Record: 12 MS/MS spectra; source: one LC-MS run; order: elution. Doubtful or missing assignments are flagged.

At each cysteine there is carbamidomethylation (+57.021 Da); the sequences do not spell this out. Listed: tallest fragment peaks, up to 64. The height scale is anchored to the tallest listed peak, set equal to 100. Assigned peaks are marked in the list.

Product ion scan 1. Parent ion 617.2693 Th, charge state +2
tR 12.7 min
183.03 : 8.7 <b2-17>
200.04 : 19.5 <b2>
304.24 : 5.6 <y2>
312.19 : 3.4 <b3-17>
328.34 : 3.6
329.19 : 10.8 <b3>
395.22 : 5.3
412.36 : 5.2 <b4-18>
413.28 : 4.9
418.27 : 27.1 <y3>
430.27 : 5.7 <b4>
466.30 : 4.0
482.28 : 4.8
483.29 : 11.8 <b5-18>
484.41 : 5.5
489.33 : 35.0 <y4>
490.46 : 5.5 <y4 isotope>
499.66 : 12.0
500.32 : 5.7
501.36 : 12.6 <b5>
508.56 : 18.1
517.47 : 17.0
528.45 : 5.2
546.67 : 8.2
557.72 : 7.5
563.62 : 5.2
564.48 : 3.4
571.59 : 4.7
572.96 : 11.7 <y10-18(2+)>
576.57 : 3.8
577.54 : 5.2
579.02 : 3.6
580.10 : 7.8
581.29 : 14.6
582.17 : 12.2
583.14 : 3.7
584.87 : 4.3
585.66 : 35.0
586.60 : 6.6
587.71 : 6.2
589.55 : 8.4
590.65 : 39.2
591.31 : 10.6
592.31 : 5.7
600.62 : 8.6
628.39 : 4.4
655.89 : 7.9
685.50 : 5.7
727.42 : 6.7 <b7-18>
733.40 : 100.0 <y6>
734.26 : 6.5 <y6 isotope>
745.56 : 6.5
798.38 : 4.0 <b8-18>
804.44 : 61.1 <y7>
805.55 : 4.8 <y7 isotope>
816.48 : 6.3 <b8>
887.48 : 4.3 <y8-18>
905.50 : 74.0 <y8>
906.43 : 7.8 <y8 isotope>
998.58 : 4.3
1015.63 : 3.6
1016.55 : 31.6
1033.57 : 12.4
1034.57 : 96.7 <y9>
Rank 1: AQQ[Deamidated]TADEANER
Assignment confidence: 90%
Also possible: AQ[Deamidated]QTADEANER (5%)
Chemical formula: C47H76N16O23; Explained intensity: 59%

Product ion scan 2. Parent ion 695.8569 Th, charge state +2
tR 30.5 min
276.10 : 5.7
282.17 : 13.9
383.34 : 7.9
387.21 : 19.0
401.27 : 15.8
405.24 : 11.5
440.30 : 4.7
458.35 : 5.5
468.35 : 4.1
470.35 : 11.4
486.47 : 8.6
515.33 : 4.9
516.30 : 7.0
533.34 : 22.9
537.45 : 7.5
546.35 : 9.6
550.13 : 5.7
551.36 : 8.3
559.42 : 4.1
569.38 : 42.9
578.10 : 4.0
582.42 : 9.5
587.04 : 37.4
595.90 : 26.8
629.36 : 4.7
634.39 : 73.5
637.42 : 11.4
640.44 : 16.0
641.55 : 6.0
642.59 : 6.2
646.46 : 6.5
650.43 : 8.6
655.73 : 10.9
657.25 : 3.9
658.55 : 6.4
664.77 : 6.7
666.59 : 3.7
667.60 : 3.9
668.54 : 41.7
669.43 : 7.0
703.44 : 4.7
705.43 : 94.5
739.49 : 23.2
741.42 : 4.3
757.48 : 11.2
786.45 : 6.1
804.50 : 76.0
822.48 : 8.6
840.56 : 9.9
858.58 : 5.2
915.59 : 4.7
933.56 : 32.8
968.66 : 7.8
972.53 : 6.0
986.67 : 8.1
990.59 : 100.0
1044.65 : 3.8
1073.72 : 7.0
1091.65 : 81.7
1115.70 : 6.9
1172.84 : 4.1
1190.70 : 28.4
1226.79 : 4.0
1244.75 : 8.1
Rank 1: not identified

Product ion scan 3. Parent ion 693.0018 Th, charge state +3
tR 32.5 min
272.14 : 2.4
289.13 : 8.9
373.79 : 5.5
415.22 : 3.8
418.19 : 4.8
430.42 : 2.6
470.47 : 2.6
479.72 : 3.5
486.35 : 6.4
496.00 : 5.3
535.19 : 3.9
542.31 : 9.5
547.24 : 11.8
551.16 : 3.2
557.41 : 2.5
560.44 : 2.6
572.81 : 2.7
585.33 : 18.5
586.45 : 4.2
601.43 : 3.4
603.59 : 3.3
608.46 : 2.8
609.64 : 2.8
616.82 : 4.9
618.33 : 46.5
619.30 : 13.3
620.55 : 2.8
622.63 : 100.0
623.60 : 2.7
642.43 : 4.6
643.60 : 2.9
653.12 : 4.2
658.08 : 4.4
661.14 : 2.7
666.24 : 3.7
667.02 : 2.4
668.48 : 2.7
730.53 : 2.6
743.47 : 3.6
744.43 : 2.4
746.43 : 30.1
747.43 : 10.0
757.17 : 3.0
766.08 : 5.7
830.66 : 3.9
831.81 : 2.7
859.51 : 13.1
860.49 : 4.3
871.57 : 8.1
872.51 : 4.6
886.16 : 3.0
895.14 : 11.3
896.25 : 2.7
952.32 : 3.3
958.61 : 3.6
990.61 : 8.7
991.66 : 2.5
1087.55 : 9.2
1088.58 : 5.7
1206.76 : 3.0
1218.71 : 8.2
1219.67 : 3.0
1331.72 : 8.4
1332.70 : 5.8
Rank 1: no reliable match

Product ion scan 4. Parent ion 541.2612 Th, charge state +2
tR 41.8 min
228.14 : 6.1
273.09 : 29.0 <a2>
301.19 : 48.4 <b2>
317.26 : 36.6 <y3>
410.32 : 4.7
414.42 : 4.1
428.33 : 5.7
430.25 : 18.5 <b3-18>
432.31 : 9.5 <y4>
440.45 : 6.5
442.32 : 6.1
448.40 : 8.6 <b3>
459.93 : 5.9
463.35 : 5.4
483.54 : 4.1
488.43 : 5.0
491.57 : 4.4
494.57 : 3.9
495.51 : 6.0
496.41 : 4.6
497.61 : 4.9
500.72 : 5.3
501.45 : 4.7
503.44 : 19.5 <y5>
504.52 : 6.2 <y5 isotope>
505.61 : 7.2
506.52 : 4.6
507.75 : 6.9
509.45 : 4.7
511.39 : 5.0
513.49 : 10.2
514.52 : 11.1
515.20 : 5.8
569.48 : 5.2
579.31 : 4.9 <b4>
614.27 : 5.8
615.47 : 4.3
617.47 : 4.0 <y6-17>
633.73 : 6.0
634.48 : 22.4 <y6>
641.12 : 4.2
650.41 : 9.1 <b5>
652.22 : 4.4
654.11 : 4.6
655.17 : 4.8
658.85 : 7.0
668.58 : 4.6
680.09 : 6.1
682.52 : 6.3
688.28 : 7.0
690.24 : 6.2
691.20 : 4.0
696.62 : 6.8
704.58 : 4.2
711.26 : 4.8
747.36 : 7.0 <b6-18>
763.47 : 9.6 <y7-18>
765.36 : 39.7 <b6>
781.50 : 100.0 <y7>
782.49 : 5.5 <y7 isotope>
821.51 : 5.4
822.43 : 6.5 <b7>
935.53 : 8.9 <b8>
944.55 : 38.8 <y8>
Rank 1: HYFMAN[Deamidated]GLK
Assignment confidence: 99%
Chemical formula: C50H72N12O13S; Explained intensity: 64%

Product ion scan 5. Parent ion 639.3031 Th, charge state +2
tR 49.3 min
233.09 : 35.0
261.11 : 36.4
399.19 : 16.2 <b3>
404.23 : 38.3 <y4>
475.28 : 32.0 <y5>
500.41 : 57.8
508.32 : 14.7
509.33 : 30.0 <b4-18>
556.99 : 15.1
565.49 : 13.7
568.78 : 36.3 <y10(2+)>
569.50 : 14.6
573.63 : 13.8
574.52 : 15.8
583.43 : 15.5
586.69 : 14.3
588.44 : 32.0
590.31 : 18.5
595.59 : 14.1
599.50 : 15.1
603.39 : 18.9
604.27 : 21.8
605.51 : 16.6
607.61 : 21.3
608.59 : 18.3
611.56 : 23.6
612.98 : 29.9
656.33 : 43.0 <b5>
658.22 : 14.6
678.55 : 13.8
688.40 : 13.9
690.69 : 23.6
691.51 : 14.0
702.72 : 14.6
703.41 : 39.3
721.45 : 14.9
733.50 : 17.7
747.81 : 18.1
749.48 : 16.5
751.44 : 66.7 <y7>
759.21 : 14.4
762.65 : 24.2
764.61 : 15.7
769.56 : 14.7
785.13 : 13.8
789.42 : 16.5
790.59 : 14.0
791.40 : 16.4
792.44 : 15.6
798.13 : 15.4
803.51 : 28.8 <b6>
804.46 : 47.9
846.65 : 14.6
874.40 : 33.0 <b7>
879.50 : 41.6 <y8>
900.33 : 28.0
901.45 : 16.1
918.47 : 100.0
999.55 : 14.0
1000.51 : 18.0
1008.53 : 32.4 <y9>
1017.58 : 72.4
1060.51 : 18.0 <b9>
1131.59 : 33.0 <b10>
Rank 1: [Formyl]-LQEQEFADAAK
Assignment confidence: 90%
Chemical formula: C55H84N14O21; Explained intensity: 28%

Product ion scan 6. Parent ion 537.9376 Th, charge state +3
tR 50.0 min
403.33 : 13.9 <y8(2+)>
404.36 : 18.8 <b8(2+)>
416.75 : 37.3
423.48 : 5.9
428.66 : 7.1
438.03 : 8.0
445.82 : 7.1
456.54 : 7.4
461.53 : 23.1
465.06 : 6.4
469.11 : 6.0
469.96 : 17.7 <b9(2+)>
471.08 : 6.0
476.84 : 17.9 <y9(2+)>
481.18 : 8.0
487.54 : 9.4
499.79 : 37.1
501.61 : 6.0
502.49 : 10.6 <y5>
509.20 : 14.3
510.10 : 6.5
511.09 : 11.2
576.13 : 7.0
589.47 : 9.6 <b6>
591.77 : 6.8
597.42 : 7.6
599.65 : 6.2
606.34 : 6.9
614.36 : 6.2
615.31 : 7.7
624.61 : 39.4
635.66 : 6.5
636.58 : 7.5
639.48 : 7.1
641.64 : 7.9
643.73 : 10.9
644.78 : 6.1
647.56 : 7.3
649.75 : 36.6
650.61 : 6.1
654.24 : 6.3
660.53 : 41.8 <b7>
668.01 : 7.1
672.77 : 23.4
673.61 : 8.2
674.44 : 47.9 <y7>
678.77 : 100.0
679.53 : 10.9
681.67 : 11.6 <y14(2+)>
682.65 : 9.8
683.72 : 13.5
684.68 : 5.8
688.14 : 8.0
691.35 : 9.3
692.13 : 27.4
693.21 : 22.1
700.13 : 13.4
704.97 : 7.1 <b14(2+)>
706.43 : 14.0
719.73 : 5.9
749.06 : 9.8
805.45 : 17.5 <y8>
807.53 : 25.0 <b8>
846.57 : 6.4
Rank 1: HLPLGAAFMN[Deamidated]GPNSGK
Assignment confidence: 90%
Chemical formula: C71H110N20O21S; Explained intensity: 26%

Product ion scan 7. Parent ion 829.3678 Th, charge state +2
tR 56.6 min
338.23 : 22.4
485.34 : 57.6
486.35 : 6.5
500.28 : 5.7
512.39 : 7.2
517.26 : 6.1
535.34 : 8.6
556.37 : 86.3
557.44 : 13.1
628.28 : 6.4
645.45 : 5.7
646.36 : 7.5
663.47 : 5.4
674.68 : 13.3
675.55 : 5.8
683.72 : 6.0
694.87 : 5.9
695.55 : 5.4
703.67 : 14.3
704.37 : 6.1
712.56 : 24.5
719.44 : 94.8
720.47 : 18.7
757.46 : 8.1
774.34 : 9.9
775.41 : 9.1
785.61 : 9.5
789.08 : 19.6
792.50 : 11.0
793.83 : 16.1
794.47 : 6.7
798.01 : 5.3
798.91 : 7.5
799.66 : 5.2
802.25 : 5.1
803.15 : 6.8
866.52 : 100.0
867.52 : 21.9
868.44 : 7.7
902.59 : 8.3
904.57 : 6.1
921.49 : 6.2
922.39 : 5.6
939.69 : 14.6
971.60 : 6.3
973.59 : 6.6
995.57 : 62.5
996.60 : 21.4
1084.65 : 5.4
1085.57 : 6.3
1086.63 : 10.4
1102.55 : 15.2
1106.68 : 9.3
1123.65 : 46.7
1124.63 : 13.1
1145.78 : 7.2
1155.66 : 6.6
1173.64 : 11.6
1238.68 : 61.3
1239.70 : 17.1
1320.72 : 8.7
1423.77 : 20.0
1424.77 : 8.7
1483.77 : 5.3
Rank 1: no confident match

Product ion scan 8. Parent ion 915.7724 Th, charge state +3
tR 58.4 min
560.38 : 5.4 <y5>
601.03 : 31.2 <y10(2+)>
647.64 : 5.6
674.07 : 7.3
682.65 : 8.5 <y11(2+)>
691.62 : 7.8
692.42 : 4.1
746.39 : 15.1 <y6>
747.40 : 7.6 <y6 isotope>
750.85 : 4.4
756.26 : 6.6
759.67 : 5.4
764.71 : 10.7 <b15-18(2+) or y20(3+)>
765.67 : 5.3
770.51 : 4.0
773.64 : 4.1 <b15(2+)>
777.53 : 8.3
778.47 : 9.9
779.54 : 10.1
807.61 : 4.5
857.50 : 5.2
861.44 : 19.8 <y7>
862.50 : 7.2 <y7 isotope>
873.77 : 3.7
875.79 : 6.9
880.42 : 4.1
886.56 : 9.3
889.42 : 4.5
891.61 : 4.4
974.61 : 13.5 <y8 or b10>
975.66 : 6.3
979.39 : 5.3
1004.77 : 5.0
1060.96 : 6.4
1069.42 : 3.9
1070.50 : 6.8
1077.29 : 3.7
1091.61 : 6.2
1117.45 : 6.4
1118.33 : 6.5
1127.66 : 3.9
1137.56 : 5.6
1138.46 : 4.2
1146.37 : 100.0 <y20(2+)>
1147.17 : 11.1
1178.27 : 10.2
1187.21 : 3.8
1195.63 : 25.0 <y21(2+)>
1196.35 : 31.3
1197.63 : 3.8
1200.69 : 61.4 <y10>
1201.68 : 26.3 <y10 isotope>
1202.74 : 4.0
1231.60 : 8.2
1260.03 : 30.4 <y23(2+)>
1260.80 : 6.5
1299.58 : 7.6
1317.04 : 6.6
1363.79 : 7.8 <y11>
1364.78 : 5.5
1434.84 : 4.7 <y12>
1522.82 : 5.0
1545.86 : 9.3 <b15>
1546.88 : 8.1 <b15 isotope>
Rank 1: INGAVGNYNAHLSAYPQ[Deamidated]IDWEANAR
Assignment confidence: 90%
Chemical formula: C121H177N35O39; Explained intensity: 57%

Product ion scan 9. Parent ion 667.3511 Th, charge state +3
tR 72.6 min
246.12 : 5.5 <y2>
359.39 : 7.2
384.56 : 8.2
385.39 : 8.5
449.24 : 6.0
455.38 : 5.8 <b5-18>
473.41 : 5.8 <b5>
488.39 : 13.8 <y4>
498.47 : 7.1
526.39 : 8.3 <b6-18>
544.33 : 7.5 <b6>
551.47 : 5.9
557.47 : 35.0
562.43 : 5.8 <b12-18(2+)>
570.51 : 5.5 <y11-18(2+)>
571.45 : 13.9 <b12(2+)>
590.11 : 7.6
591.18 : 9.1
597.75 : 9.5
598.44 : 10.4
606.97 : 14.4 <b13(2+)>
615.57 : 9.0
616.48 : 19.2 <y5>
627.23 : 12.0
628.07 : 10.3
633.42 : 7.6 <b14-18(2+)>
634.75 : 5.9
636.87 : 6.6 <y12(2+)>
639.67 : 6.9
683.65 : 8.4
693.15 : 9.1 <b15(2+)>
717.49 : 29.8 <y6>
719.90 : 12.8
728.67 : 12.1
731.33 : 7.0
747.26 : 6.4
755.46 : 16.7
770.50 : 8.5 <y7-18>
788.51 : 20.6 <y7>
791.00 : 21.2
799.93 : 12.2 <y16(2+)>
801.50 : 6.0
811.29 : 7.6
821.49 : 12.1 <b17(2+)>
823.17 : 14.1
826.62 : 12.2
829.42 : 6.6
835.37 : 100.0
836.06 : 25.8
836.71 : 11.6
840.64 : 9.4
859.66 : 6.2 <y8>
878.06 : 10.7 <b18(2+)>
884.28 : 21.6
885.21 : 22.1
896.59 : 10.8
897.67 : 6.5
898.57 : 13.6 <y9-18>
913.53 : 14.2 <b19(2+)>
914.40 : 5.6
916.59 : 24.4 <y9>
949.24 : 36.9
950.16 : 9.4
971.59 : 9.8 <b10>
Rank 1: TNSVAAAIN[Deamidated]QLGAATQEIAR
Assignment confidence: 70%
Also possible: TNSVAAAINQ[Deamidated]LGAATQEIAR (30%)

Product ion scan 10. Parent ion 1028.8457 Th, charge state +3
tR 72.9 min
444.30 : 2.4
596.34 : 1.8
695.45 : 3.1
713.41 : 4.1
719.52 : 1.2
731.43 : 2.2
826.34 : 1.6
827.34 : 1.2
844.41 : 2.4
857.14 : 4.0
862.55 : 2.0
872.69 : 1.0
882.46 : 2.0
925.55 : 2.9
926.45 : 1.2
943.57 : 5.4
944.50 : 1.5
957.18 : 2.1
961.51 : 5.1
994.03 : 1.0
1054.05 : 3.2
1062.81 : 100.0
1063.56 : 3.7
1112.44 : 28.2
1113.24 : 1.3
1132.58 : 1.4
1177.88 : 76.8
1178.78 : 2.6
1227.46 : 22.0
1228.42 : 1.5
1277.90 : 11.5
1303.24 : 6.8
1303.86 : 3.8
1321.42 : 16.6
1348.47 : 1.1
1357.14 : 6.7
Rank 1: unknown

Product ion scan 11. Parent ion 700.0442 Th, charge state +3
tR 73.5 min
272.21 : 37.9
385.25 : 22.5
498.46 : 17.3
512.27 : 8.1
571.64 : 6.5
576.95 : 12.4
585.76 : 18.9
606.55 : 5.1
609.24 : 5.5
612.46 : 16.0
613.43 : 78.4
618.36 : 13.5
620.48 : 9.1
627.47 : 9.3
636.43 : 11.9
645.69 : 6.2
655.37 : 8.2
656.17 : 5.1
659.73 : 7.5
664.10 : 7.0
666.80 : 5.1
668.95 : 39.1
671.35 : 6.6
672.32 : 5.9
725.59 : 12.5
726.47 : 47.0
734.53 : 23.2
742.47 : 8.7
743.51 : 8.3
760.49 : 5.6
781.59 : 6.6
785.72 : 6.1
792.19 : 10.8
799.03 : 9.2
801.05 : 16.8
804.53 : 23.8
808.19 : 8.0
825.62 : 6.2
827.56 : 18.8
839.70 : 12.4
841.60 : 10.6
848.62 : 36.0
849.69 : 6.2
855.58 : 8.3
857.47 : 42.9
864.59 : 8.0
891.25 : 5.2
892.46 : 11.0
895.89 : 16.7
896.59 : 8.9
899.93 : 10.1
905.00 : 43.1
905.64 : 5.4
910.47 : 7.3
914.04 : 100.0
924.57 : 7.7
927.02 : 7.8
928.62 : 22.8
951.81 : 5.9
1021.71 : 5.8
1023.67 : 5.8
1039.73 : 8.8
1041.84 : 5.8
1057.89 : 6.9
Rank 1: no reliable match

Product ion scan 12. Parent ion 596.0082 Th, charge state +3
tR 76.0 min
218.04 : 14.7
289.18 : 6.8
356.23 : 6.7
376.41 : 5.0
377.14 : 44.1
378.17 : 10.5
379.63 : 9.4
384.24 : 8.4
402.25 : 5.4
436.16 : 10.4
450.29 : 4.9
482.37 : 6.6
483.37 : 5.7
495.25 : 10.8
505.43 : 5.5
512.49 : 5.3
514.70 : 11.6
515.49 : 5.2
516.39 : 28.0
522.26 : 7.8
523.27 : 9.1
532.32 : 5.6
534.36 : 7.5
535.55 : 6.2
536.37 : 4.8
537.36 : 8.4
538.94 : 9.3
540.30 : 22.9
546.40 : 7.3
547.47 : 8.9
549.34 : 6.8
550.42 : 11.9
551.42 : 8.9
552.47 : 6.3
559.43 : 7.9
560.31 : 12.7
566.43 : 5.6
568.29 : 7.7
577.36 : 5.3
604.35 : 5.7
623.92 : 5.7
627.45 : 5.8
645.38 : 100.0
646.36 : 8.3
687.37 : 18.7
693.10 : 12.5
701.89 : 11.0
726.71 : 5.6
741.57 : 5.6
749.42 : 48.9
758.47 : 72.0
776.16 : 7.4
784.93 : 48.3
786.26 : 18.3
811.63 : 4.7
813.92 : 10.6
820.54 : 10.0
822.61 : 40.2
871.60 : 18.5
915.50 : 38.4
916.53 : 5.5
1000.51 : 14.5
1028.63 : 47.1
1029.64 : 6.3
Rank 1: none found

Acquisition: The digest was prepared with trypsin. Fragments were measured at unit resolution, so match them within 0.5 m/z.